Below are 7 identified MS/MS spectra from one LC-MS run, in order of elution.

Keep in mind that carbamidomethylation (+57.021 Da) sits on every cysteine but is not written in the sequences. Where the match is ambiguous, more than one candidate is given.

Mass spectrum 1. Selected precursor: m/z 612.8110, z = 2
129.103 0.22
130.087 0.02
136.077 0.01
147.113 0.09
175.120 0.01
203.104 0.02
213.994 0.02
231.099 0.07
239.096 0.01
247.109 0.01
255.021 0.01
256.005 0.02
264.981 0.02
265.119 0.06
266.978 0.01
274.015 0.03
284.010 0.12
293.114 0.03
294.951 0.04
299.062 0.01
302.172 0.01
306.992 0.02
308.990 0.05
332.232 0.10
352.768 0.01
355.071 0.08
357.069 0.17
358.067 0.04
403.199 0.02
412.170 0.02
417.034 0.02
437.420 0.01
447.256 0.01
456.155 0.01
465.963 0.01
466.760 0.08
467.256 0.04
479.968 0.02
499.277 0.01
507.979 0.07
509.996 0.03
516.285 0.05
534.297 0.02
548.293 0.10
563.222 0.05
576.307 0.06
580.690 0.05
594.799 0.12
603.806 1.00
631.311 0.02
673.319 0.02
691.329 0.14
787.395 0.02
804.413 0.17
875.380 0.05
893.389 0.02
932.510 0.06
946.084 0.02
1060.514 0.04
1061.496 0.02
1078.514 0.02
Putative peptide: EYKIDEDGKK
Probability correct: 99%
PTMs: none | Cleavages seen: 8 of 9 | Species: Homo sapiens
Interpreted peaks:
147.113  y1
332.232  y3
447.256  y4
576.307  y5
691.329  y6
804.413  y7
932.510  y8
466.760  y8++
548.293  y9++
293.114  b2
534.297  b4
893.389  b7
1078.514  b9
129.103  y1-H2O
130.087  y1-NH3
673.319  y6-H2O
787.395  y7-NH3
403.199  b3-H2O
516.285  b4-H2O
631.311  b5-H2O
875.380  b7-H2O
1060.514  b9-H2O
1061.496  b9-NH3
265.119  a2
603.806  prec-H2O++
136.077  Imm-Y

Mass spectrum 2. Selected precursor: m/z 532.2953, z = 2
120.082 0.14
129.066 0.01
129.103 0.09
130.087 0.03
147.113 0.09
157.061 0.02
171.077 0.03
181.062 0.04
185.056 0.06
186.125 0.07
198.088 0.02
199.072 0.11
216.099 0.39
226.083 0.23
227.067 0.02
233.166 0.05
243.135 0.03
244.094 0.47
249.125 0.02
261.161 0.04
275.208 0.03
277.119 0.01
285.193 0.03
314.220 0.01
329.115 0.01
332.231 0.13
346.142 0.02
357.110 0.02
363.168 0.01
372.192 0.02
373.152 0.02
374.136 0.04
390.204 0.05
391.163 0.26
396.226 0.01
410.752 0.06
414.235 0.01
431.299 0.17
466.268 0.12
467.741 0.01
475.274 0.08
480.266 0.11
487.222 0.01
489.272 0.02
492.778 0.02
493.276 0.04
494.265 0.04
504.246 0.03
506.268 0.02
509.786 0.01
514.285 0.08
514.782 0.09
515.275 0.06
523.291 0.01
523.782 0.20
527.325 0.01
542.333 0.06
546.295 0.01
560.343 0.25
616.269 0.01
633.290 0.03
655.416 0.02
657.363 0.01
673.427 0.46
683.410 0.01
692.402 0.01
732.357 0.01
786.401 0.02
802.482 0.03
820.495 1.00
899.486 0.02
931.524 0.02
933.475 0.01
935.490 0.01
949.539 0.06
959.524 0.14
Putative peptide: NEFLEVGKK
Probability correct: 99%
PTMs: none | Cleavages seen: 8 of 8 | Species: Homo sapiens
Interpreted peaks:
147.113  y1
275.208  y2
332.231  y3
431.299  y4
560.343  y5
673.427  y6
820.495  y7
410.752  y7++
949.539  y8
475.274  y8++
244.094  b2
391.163  b3
504.246  b4
633.290  b5
732.357  b6
129.103  y1-H2O
130.087  y1-NH3
314.220  y3-H2O
542.333  y5-H2O
655.416  y6-H2O
802.482  y7-H2O
931.524  y8-H2O
466.268  y8-H2O++
226.083  b2-H2O
227.067  b2-NH3
373.152  b3-H2O
374.136  b3-NH3
487.222  b4-NH3
616.269  b5-NH3
216.099  a2
363.168  a3
523.291  prec-H2O++
523.782  prec-NH3++
186.125  int. GK
233.166  int. FL-CO
243.135  int. LE
249.125  int. EF-CO
261.161  int. FL
277.119  int. EF
285.193  int. VGK
372.192  int. EFL-H2O
390.204  int. EFL
414.235  int. EVGK
489.272  int. FLEV
120.082  Imm-F

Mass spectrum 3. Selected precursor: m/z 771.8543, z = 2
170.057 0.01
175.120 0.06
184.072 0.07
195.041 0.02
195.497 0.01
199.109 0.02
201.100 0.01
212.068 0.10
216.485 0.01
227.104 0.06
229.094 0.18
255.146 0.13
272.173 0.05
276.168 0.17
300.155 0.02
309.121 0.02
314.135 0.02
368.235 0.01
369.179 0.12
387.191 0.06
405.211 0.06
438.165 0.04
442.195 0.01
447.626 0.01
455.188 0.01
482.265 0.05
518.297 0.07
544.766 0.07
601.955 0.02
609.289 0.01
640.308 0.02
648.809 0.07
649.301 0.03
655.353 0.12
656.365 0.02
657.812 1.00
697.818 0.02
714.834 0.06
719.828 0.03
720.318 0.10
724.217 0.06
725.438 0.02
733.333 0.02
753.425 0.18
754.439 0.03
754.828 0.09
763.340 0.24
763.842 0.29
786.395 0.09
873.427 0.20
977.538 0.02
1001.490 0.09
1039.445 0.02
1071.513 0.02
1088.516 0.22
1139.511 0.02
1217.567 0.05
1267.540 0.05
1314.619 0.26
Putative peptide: NNPESQSMHLETR
Probability correct: 99%
PTMs: none | Cleavages seen: 12 of 12 | Species: Homo sapiens
Interpreted peaks:
175.120  y1
276.168  y2
405.211  y3
518.297  y4
655.353  y5
786.395  y6
873.427  y7
1001.490  y8
1088.516  y9
544.766  y9++
1217.567  y10
609.289  y10++
1314.619  y11
657.812  y11++
714.834  y12++
229.094  b2
455.188  b4
1267.540  b11
648.809  y11-H2O++
649.301  y11-NH3++
212.068  b2-NH3
309.121  b3-NH3
438.165  b4-NH3
201.100  a2
763.340  prec-NH3++
199.109  int. PE-CO
227.104  int. PE
314.135  int. PES
442.195  int. PESQ
763.842  prec-NH3++ iso1

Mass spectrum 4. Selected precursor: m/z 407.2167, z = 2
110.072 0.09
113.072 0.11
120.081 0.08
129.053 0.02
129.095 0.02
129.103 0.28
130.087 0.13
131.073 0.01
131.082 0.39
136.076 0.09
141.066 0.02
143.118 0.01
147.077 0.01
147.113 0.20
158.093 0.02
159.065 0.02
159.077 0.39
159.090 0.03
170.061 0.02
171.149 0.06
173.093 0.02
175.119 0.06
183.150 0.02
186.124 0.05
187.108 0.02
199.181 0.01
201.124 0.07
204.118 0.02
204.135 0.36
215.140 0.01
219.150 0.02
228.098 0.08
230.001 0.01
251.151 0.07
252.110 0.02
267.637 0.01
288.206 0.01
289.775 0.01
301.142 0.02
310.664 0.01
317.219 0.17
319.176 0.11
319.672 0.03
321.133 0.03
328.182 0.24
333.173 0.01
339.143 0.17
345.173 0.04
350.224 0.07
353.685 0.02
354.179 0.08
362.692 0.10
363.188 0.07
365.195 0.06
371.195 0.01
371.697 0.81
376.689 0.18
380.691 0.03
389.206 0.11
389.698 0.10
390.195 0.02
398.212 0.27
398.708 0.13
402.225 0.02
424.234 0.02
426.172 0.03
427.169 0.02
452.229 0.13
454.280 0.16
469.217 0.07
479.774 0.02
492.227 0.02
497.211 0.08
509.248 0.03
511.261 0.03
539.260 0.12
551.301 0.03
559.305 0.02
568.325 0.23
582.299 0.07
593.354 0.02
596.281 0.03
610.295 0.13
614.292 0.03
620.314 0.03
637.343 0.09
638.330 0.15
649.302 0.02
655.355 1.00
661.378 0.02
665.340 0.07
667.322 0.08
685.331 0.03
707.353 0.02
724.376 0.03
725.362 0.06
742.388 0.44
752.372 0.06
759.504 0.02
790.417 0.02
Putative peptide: ASSNHLGK
Probability correct: 99%
PTMs: none | Cleavages seen: 7 of 7 | Species: Homo sapiens
Interpreted peaks:
147.113  y1
204.135  y2
317.219  y3
454.280  y4
568.325  y5
655.355  y6
328.182  y6++
742.388  y7
371.697  y7++
159.077  b2
497.211  b5
610.295  b6
667.322  b7
129.103  y1-H2O
130.087  y1-NH3
186.124  y2-H2O
187.108  y2-NH3
551.301  y5-NH3
637.343  y6-H2O
638.330  y6-NH3
319.176  y6-H2O++
724.376  y7-H2O
725.362  y7-NH3
362.692  y7-H2O++
363.188  y7-NH3++
141.066  b2-H2O
228.098  b3-H2O
649.302  b7-H2O
131.082  a2
469.217  a5
582.299  a6
398.212  prec-H2O++
251.151  int. HL
252.110  int. NH
321.133  int. SNH-H2O
339.143  int. SNH
365.195  int. NHL
426.172  int. SSNH
452.229  int. SNHL
110.072  Imm-H

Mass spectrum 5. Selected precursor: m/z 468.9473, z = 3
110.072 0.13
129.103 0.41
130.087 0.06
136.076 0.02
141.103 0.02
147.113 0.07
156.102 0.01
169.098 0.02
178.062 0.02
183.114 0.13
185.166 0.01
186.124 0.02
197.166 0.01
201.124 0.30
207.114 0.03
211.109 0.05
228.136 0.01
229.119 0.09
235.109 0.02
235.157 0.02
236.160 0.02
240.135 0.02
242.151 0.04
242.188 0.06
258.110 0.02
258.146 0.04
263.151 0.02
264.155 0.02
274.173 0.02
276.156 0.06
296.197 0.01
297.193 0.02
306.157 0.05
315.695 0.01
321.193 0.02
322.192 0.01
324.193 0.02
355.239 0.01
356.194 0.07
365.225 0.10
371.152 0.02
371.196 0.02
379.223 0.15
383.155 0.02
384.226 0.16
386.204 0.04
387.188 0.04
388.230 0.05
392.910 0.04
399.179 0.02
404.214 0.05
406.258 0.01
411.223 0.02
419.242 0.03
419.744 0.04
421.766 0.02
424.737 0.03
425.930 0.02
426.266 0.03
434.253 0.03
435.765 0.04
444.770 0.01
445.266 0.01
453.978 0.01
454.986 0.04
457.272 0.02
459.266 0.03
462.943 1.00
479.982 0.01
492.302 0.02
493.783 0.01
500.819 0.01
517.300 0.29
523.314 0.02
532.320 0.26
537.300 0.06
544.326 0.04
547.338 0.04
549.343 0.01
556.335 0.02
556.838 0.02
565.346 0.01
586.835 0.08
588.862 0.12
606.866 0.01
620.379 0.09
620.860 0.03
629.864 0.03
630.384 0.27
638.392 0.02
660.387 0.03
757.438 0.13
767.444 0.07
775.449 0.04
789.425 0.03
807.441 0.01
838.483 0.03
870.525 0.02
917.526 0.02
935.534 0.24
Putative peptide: EVIKPAHILQEK
Probability correct: 99%
PTMs: none | Cleavages seen: 11 of 11 | Species: Homo sapiens
Interpreted peaks:
147.113  y1
276.156  y2
404.214  y3
517.300  y4
630.384  y5
315.695  y5++
767.444  y6
384.226  y6++
838.483  y7
419.744  y7++
935.534  y8
532.320  y9++
588.862  y10++
392.910  y10+++
425.930  y11+++
229.119  b2
638.392  b6
775.449  b7
388.230  b7++
444.770  b8++
565.346  b10++
629.864  b11++
129.103  y1-H2O
130.087  y1-NH3
258.146  y2-H2O
386.204  y3-H2O
387.188  y3-NH3
917.526  y8-H2O
459.266  y8-H2O++
523.314  y9-H2O++
211.109  b2-H2O
324.193  b3-H2O
549.343  b5-H2O
620.379  b6-H2O
757.438  b7-H2O
379.223  b7-H2O++
870.525  b8-H2O
435.765  b8-H2O++
492.302  b9-H2O++
556.335  b10-H2O++
620.860  b11-H2O++
201.124  a2
462.943  prec-H2O+++
141.103  int. PA-CO
169.098  int. PA
242.151  int. LQ
242.188  int. IK
258.110  int. QE
297.193  int. KPA
306.157  int. PAH
371.196  int. LQE
419.242  int. PAHI
434.253  int. KPAH
660.387  int. PAHILQ
110.072  Imm-H
426.266  y11+++ iso1
556.838  b10-H2O++ iso1

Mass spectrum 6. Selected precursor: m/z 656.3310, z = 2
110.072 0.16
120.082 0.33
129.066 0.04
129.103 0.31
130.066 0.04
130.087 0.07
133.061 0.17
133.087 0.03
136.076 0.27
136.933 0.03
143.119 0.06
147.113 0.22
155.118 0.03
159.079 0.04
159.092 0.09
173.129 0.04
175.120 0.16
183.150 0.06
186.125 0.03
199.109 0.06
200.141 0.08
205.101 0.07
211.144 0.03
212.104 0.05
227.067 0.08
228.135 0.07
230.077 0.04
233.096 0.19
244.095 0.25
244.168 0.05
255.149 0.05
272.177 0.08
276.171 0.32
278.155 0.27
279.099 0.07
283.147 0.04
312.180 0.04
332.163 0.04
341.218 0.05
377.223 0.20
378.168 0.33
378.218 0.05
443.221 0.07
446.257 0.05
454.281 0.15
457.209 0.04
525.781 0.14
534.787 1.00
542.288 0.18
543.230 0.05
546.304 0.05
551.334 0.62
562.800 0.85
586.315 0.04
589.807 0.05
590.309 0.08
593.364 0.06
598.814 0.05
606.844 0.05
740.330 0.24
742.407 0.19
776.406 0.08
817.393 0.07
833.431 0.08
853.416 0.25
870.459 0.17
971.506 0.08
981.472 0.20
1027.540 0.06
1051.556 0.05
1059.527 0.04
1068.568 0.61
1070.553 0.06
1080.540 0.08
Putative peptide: DQPTQTVVMHR
Probability correct: 99%
PTMs: none | Cleavages seen: 9 of 10
Interpreted peaks:
175.120  y1
312.180  y2
443.221  y3
542.288  y4
742.407  y6
870.459  y7
971.506  y8
1068.568  y9
534.787  y9++
598.814  y10++
244.095  b2
525.781  y9-H2O++
589.807  y10-H2O++
590.309  y10-NH3++
227.067  b2-NH3
110.072  Imm-H

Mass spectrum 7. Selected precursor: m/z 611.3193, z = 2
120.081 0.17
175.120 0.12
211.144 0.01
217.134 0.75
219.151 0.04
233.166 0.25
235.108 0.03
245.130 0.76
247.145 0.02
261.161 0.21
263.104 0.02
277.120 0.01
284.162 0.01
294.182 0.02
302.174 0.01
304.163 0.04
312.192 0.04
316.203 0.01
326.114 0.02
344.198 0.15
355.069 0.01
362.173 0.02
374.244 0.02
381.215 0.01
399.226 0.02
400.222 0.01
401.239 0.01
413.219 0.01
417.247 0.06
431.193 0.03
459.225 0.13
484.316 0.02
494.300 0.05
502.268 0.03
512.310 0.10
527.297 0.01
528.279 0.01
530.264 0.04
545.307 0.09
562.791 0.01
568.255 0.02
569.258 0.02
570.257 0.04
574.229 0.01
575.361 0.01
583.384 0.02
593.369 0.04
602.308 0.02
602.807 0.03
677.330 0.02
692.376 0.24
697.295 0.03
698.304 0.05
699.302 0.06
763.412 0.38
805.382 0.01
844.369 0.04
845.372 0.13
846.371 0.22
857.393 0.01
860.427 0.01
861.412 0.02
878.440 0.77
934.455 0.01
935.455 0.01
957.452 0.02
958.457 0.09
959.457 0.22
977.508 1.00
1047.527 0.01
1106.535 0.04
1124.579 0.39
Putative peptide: PFVDAFQLER
Probability correct: 99%
PTMs: none | Cleavages seen: 9 of 9 | Species: Homo sapiens
Interpreted peaks:
175.120  y1
304.163  y2
417.247  y3
545.307  y4
692.376  y5
763.412  y6
878.440  y7
977.508  y8
1124.579  y9
562.791  y9++
245.130  b2
344.198  b3
459.225  b4
530.264  b5
677.330  b6
1047.527  b9
400.222  y3-NH3
527.297  y4-H2O
528.279  y4-NH3
860.427  y7-H2O
861.412  y7-NH3
217.134  a2
316.203  a3
502.268  a5
602.308  prec-H2O++
602.807  prec-NH3++
219.151  int. FV-CO
247.145  int. FV
362.173  int. FVD
120.081  Imm-F

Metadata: Origin (species): Homo sapiens. Fragmentation mode: HCD.